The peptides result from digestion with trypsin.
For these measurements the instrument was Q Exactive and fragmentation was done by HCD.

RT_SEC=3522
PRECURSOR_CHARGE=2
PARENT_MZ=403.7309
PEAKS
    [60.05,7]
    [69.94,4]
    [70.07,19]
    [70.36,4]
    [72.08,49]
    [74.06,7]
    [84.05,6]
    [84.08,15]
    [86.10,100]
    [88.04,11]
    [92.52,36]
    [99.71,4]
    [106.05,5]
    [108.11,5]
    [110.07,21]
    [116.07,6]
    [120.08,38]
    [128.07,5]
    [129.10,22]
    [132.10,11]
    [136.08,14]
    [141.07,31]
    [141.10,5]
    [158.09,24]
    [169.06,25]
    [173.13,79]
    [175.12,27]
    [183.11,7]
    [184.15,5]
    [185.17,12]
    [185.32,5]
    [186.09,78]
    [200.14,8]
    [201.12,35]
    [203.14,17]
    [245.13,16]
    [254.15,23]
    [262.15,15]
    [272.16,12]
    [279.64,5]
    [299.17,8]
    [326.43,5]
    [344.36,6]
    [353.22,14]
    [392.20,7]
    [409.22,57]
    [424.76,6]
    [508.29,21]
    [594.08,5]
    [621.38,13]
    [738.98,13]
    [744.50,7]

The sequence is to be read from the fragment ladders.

A precursor at m/z 403.7309 with charge 2+ means a neutral mass of 805.447 Da.

y ladder from the C-terminus, baseline water + proton = 19.018:
y1 175.12: +156.10 = R
y2 262.15: +87.03 = S
y3 409.22: +147.07 = F
y4 508.29: +99.07 = V
y5 621.38: +113.09 = L/I
The last y ion falls 185.07 short of MH+, which corresponds to a gap consistent with A + N, or G + Q

The b-ion series, read from the N-terminus, with a start of 1.007 (one proton):
b2 186.09: +185.08 = a gap consistent with A + N, or G + Q
b3 299.17: +113.08 = L/I

That gives (185.08 Da)LVFSR; these steps do not settle the rest. Read L as L or I.

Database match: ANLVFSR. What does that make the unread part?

AN accounts for the 185.08 gap (calc. 185.080).
Its calculated mass is 805.445 Da, and the precursor gives 805.447.

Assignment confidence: 0.98
Identified fragments: 86.10 Imm-L/I, 186.09 b2, 409.22 y3, 72.08 Imm-V, 120.08 Imm-F, 175.12 y1, 169.06 b2-NH3, 158.09 a2, 508.29 y4, 245.13 y2-NH3, 262.15 y2, 621.38 y5, 299.17 b3, 392.20 y3-NH3, 60.05 Imm-S